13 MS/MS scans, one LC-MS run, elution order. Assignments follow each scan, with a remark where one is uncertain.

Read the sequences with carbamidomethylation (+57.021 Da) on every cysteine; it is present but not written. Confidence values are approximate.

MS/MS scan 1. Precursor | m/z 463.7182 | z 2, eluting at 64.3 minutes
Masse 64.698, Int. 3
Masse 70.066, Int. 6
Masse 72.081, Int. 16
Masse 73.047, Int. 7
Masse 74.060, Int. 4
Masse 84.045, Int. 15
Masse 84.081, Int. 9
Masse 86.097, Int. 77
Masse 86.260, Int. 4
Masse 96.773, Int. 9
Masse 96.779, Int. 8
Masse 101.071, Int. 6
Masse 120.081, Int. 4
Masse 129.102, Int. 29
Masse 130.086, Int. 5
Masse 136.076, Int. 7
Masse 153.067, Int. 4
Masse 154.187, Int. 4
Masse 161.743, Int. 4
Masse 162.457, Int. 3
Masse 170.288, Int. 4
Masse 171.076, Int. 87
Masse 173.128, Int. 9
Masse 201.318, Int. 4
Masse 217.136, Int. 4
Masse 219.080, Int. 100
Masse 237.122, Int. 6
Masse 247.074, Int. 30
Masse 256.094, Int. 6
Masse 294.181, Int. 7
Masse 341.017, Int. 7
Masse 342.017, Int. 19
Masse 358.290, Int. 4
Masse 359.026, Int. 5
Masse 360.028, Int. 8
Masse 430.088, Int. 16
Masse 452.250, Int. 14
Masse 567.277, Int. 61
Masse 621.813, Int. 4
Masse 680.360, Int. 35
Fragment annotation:
immonium E-H2O: 84.045
immonium K-NH3: 84.081
immonium L/I: 86.097
y1-H2O: 129.102
y1-NH3: 130.086
immonium Y: 136.076
a2: 219.080
b2: 247.074
y6: 680.360
Proposed sequence: MDEAGYIK
Certainty: 0.60

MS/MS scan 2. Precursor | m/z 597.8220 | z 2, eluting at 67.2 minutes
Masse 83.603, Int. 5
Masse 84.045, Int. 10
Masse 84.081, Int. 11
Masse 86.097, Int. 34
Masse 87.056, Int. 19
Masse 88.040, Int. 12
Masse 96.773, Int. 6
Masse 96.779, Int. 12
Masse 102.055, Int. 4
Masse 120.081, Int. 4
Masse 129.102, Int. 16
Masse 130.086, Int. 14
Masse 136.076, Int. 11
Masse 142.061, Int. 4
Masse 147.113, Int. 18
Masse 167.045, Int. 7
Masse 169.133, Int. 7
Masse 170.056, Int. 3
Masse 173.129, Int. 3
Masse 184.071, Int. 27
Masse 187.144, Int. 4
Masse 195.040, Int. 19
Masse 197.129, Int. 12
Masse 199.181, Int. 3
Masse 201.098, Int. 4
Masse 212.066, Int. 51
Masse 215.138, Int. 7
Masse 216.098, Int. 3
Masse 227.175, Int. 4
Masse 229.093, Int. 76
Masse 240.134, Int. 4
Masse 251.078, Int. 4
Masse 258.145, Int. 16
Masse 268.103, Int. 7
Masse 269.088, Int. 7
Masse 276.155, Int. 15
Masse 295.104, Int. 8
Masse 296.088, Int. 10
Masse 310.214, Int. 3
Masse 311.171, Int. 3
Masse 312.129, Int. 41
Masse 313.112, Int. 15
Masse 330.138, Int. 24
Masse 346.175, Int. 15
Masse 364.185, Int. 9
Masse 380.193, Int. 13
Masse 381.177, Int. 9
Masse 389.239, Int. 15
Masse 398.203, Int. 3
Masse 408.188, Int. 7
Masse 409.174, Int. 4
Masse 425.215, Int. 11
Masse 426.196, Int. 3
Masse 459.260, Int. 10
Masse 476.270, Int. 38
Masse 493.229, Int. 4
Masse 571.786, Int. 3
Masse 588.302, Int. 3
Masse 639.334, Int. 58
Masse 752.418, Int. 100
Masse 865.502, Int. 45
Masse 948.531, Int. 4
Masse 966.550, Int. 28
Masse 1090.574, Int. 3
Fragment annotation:
immonium E-H2O: 84.045
immonium K-NH3: 84.081
immonium L/I: 86.097
a1: 87.056
immonium E: 102.055
y1-H2O: 129.102
y1-NH3: 130.086
immonium Y: 136.076
y1: 147.113
int. TI-CO: 187.144
int. TI-H2O: 197.129
int. IL-CO: 199.181
a2: 201.098
b2-NH3: 212.066
int. TI: 215.138
int. NT: 216.098
int. IL: 227.175
b2: 229.093
y2-H2O: 258.145
y2: 276.155
b3-H2O: 312.129
b3-NH3: 313.112
b3: 330.138
int. LYS-H2O: 346.175
int. LYS: 364.185
y3: 389.239
b4-H2O: 425.215
b4-NH3: 426.196
y4: 476.270
int. YSIE: 493.229
y5: 639.334
y6: 752.418
y7: 865.502
y8-H2O: 948.531
y8: 966.550
Proposed sequence: NNTILYSIEK
Certainty: 0.99
Bond coverage: 8 of 9

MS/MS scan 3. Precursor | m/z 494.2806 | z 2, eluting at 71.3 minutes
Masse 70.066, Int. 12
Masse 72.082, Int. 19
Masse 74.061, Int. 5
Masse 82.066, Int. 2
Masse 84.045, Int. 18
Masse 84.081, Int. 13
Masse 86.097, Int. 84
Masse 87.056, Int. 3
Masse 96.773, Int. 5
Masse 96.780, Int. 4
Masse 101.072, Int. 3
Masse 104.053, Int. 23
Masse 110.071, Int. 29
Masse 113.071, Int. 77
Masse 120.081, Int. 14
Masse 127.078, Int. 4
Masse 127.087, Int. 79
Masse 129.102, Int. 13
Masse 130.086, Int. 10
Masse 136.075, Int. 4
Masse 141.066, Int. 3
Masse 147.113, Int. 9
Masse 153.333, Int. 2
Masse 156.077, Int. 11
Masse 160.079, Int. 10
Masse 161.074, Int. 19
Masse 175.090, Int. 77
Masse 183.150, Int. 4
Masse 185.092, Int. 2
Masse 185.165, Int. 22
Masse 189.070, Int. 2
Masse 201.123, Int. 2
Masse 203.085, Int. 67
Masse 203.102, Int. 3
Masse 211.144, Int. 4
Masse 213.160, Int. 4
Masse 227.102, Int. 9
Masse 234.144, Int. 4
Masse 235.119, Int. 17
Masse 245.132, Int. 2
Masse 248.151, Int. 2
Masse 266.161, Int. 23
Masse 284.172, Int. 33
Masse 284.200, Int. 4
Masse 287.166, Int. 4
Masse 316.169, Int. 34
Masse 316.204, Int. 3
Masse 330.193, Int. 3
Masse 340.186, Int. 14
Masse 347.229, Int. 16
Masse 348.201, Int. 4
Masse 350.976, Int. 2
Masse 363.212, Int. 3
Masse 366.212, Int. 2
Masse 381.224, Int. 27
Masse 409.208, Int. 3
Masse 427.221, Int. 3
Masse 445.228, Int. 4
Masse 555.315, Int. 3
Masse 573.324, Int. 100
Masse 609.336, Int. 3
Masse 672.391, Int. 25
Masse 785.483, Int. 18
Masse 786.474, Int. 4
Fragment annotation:
immonium P: 70.066
immonium V: 72.082
immonium E-H2O: 84.045
immonium K-NH3: 84.081
immonium L/I: 86.097
immonium M: 104.053
y1-H2O: 129.102
y1-NH3: 130.086
y1: 147.113
a2: 175.090
int. LV-CO: 185.165
int. LS: 201.123
b2: 203.085
int. LV: 213.160
int. PE: 227.102
y2: 234.144
int. ML: 245.132
y5^2: 287.166
b3: 316.169
int. PEL: 340.186
y3: 347.229
int. PELS: 427.221
y5-H2O: 555.315
y5: 573.324
y6: 672.391
y7: 785.483
Proposed sequence: AMLVPELSK
Certainty: 0.99
Bond coverage: 6 of 8

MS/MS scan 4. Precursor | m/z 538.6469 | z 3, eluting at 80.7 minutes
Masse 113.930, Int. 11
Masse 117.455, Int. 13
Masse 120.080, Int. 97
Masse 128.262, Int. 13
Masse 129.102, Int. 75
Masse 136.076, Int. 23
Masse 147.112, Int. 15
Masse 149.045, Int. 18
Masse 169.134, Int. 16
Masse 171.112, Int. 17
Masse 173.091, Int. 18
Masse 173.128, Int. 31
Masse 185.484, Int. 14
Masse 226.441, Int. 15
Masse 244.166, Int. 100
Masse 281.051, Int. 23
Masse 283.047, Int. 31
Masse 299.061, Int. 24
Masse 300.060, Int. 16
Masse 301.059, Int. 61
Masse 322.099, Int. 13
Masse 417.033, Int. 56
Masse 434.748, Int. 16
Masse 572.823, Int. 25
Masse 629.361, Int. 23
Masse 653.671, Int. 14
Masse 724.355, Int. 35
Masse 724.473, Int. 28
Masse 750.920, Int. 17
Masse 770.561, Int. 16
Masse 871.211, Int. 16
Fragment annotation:
immonium F: 120.080
y1-H2O: 129.102
y1: 147.112
b2: 171.112
y2: 244.166
y11^2: 572.823
y12^2: 629.361
y7: 724.473
y15^2: 750.920
Proposed sequence: LGVSLTGDFGPVKVPK
Certainty: 0.90
Bond coverage: 7 of 15

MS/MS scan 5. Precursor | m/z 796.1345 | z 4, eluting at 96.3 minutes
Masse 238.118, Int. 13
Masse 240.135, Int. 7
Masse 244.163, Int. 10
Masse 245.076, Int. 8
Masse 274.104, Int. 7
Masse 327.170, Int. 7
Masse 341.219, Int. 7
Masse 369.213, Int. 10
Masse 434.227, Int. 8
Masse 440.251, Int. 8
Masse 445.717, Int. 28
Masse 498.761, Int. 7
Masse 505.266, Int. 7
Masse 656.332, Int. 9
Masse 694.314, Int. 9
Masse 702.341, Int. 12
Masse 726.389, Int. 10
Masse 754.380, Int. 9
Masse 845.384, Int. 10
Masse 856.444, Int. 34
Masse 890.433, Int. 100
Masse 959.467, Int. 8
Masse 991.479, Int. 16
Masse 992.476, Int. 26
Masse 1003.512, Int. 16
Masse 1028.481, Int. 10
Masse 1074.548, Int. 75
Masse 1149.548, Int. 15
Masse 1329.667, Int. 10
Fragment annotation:
int. DE: 245.076
int. APSA: 327.170
int. PSAI: 369.213
y4: 434.227
int. PSAIA: 440.251
y8^2: 445.717
b13-H2O^2: 656.332
y6: 694.314
b8: 856.444
y8: 890.433
y9: 991.479
b9: 1003.512
b10: 1074.548
y11: 1149.548
b13: 1329.667
Proposed sequence: KAELEGDIFAPSAIAFDEQSATPVEMSAEK
Certainty: 0.90
Bond coverage: 9 of 29

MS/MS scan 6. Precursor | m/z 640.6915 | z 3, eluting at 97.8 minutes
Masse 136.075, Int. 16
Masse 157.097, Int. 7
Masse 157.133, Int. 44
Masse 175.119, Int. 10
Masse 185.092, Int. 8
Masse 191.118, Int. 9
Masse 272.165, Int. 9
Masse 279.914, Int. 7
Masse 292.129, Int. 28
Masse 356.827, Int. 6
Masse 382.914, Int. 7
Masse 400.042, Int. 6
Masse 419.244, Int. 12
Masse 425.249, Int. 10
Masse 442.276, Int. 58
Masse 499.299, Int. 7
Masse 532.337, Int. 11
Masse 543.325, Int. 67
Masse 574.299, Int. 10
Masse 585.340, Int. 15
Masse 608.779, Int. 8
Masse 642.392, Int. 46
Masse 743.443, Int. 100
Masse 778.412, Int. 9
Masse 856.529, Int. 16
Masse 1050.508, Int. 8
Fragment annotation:
immonium Y: 136.075
int. SP-CO: 157.097
a2: 157.133
y1: 175.119
int. SP: 185.092
y5^2: 272.165
int. YQ: 292.129
y4-NH3: 425.249
y4: 442.276
y5: 543.325
y11-H2O^2: 585.340
y6: 642.392
y7: 743.443
y8: 856.529
Proposed sequence: AIYQAVSPSFLTVTPGIR
Certainty: 0.90
Bond coverage: 6 of 17

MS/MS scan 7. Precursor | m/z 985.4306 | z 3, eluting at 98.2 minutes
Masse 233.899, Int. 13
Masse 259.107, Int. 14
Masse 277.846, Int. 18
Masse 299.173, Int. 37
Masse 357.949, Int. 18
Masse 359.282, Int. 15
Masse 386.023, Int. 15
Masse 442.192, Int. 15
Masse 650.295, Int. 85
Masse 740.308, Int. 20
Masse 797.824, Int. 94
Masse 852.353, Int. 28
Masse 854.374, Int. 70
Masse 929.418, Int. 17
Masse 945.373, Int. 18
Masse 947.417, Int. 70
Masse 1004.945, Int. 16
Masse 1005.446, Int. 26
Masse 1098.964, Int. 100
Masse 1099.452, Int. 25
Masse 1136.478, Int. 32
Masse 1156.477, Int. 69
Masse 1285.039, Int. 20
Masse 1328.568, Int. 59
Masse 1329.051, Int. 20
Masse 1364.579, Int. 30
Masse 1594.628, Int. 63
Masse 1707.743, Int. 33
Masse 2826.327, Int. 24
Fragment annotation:
b3: 299.173
y6: 650.295
y13^2: 740.308
y14^2: 797.824
y8: 852.353
y15^2: 854.374
b10-NH3: 929.418
y17^2: 947.417
y18^2: 1004.945
y18^2 13C: 1005.446
y20^2: 1098.964
y10: 1136.478
y21^2: 1156.477
y24^2: 1285.039
y25^2: 1328.568
y12: 1364.579
y14: 1594.628
y15: 1707.743
Proposed sequence: ALNSGSLDGMDSVLDDIDHFSDGMSAER
Certainty: 0.90
Bond coverage: 13 of 27

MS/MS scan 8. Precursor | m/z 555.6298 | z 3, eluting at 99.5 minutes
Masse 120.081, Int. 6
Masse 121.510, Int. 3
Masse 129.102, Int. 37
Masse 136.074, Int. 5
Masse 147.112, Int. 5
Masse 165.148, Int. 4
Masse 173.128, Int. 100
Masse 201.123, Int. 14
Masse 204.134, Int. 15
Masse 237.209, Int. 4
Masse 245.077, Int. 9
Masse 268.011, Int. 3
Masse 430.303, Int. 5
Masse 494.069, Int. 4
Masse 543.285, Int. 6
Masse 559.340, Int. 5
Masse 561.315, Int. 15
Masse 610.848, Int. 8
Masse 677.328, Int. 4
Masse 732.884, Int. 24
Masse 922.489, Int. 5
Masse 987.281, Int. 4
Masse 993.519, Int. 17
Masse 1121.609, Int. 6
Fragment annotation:
y1-H2O: 129.102
immonium Y: 136.074
y1: 147.112
a2: 173.128
b2: 201.123
y2: 204.134
int. DE: 245.077
y4: 430.303
y5: 559.340
y10^2: 561.315
y11^2: 610.848
y13^2: 732.884
y8: 922.489
y9: 993.519
y10: 1121.609
Proposed sequence: SLDEVKAYAEELLGK
Certainty: 0.99
Bond coverage: 9 of 14

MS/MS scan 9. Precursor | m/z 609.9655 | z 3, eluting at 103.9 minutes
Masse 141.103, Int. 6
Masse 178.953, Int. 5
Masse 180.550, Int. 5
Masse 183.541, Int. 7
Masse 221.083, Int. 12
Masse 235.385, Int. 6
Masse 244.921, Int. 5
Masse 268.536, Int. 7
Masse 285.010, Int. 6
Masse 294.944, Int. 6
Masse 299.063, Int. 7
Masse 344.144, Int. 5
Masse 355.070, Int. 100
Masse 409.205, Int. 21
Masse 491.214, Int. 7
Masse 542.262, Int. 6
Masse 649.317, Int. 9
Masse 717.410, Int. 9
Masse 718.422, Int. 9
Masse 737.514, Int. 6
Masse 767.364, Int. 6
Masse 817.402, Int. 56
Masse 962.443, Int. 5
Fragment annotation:
int. DDL: 344.144
y8^2: 409.205
b4: 491.214
y6: 649.317
b6: 767.364
y8: 817.402
Proposed sequence: FDDLLYLMPAAQTSDK
Certainty: 0.90
Bond coverage: 4 of 15

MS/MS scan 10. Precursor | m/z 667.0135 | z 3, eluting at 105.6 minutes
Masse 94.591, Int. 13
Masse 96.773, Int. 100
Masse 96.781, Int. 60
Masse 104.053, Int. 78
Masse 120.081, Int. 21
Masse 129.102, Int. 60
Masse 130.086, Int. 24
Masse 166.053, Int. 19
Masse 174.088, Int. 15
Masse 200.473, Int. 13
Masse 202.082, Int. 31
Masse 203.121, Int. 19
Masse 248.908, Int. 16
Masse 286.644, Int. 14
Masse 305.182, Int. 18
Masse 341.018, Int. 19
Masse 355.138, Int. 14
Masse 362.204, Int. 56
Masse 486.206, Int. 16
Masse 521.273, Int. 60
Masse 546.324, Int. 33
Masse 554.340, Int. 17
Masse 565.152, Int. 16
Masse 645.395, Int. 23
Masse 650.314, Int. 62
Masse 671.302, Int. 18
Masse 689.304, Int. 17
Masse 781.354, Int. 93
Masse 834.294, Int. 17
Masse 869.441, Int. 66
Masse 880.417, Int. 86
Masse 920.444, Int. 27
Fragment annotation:
immonium M: 104.053
y1-H2O: 129.102
y1-NH3: 130.086
y3: 305.182
y4: 362.204
y6: 546.324
b5: 554.340
y7: 645.395
b8: 869.441
y9: 920.444
Proposed sequence: MPVLIAEDPLDCVAIGTGK
Certainty: 0.90
Bond coverage: 7 of 18

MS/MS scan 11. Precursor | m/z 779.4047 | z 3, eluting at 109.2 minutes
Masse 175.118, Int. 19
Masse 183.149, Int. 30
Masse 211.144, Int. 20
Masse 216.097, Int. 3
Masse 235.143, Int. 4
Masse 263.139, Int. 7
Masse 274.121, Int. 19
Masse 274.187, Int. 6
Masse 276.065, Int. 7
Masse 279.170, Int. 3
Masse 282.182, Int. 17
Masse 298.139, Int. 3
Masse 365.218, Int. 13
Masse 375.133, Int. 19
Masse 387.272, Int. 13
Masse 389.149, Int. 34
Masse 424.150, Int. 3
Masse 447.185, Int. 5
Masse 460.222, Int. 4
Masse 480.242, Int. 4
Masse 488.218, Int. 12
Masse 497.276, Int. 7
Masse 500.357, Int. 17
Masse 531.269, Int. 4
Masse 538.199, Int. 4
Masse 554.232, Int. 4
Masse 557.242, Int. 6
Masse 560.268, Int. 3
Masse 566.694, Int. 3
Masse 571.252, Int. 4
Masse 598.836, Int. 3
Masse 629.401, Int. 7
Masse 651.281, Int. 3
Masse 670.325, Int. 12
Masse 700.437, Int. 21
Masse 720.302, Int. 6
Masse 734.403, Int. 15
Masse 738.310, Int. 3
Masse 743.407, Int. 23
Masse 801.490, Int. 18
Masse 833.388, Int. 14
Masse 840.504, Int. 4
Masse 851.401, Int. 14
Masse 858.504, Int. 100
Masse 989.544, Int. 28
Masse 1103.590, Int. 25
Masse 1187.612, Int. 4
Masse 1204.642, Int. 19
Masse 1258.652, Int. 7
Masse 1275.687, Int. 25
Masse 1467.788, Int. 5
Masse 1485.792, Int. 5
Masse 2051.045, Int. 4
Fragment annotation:
y1: 175.118
int. IP-CO: 183.149
int. IP: 211.144
int. TN: 216.097
int. VY-CO: 235.143
int. VY: 263.139
b2: 274.121
y2: 274.187
int. CD: 276.065
int. PLA: 282.182
int. CDV: 375.133
y3: 387.272
b3: 389.149
a4: 460.222
b4: 488.218
y4: 500.357
int. CDVY: 538.199
y5: 629.401
b5: 651.281
y6: 700.437
b6-H2O: 720.302
y14-H2O^2: 734.403
b6: 738.310
y14^2: 743.407
y7: 801.490
b7-H2O: 833.388
y8-H2O: 840.504
b7: 851.401
y8: 858.504
y9: 989.544
y10: 1103.590
y11-NH3: 1187.612
y11: 1204.642
y12-NH3: 1258.652
y12: 1275.687
y14-H2O: 1467.788
y14: 1485.792
Proposed sequence: LCDVYSIPLATNMGTAEILVR
Certainty: 0.99
Bond coverage: 18 of 20

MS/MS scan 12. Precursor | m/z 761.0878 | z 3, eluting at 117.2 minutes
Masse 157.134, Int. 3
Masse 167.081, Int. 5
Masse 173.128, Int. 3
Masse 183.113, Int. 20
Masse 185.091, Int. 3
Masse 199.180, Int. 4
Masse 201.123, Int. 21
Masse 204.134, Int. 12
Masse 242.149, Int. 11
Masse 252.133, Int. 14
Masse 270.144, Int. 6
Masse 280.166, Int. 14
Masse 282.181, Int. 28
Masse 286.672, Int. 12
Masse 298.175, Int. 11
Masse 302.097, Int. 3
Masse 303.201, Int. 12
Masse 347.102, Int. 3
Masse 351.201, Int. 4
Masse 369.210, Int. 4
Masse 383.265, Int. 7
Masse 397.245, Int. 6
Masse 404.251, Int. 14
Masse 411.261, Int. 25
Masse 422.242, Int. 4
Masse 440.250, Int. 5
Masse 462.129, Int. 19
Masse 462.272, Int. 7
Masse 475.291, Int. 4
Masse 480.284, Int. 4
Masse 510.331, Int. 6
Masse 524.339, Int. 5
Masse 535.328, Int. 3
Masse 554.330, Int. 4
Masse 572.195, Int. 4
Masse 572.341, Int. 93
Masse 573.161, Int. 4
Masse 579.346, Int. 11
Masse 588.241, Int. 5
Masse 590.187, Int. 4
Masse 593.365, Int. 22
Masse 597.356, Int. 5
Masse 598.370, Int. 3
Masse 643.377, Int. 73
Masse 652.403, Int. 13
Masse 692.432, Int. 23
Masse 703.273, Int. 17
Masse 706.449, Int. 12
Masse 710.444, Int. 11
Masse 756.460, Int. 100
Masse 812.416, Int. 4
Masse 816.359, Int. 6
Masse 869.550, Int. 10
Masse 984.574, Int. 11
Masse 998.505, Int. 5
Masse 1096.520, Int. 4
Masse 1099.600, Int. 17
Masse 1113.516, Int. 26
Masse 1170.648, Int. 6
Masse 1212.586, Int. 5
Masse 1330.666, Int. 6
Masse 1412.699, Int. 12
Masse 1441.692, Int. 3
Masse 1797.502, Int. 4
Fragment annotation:
int. PS-H2O: 167.081
a2: 173.128
b2-H2O: 183.113
int. PS: 185.091
b2: 201.123
y2: 204.134
int. LQ: 242.149
int. PAT-H2O: 252.133
int. PAT: 270.144
int. TVP-H2O: 280.166
b3-H2O: 282.181
y6^2: 286.672
int. TVP: 298.175
int. ADD: 302.097
y3: 303.201
int. CAD: 347.102
int. PATV: 369.210
b4: 397.245
y4: 404.251
int. PSLI: 411.261
int. CADD: 462.129
y5: 475.291
y6-H2O: 554.330
y6: 572.341
b6-H2O: 579.346
b6: 597.356
y7: 643.377
int. PSLILQ: 652.403
b7-H2O: 692.432
b7: 710.444
y8: 756.460
y9: 869.550
y10: 984.574
y11: 1099.600
y12: 1170.648
y13: 1330.666
b13: 1412.699
y14-NH3: 1441.692
Proposed sequence: VTVPSLILQCADDIIAPATVGK
Certainty: 0.98
Bond coverage: 16 of 21

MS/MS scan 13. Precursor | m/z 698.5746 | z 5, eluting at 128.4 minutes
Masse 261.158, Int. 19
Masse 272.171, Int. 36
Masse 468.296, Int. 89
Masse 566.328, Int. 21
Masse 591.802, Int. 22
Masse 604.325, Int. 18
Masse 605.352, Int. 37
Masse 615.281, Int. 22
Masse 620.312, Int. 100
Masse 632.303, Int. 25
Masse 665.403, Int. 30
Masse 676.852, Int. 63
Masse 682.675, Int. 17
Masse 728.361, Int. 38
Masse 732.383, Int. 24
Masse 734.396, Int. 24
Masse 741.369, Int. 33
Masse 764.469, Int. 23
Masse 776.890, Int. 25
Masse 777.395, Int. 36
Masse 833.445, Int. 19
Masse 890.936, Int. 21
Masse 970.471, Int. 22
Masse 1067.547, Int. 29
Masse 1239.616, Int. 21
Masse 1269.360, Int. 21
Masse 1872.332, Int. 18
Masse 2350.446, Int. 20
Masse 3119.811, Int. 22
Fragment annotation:
b2: 261.158
y2: 272.171
y4: 468.296
int. PAGLLN: 566.328
y10^2: 591.802
y5: 605.352
b6-NH3: 615.281
y11^2: 620.312
b6: 632.303
y12^2: 676.852
b7-NH3: 728.361
y6: 734.396
y13^2: 741.369
y14^2: 776.890
y14^2 13C: 777.395
y15^2: 833.445
y16^2: 890.936
y9: 1067.547
y11: 1239.616
Proposed sequence: IFENAGIPAGLLNVVVTDIAEIGDSFVEHPVPR
Certainty: 0.90
Bond coverage: 14 of 32

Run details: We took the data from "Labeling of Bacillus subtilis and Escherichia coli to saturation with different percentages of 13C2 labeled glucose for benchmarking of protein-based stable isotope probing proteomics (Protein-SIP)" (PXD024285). The study covers Escherichia coli and Bacillus subtilis subsp. subtilis 6051-HGW. Cleavage enzyme: trypsin. Fragment spectra were generated by HCD and measured on Q Exactive Plus.